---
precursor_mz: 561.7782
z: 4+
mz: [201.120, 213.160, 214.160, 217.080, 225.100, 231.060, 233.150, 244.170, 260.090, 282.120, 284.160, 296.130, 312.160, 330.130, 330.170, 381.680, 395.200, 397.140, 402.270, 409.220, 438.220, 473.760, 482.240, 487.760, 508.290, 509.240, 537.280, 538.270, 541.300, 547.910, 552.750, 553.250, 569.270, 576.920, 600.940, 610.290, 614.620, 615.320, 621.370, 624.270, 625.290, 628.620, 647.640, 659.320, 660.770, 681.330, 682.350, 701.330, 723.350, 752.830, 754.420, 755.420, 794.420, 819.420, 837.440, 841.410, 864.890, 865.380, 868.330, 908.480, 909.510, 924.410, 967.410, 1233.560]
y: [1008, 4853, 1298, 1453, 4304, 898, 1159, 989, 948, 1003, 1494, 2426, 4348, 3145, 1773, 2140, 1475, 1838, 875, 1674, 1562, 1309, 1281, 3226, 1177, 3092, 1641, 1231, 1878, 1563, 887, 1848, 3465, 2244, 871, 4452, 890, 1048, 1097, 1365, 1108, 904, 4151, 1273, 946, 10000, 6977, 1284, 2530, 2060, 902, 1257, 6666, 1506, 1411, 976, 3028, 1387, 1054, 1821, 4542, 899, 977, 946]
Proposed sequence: VISHAISEHVEDAGVHSGDATL (prob. 99%)
Molecular formula: C95H150N28O35
Calculated monoisotopic mass: 2243.0818 Da
Matched intensity: 19%
Cleavages seen: 11 of 21
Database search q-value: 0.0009
Protein match: Carbamoyl-phosphate synthase [ammonia], mitochondrial (Cps1, P07756)
Location: 1187-1208
Organism: Rattus norvegicus
Precursor neutral mass: 2243.084 Da
Fragment assignments:
b2+ 213.16
y2+ 233.15
b9++ 487.76
b5+ 508.29
b10++ 537.28
b6+ 621.37
b19+++ 647.64
b12++ 659.32
b14++ 723.35
b8-H2O+ 819.42
b8+ 837.44
b16++ 841.41

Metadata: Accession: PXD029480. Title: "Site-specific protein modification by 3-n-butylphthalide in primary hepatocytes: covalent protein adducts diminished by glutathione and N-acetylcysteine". Sample species: Rattus norvegicus. Cleaved with trypsin. Mass spectrometer: Q Exactive HF-X.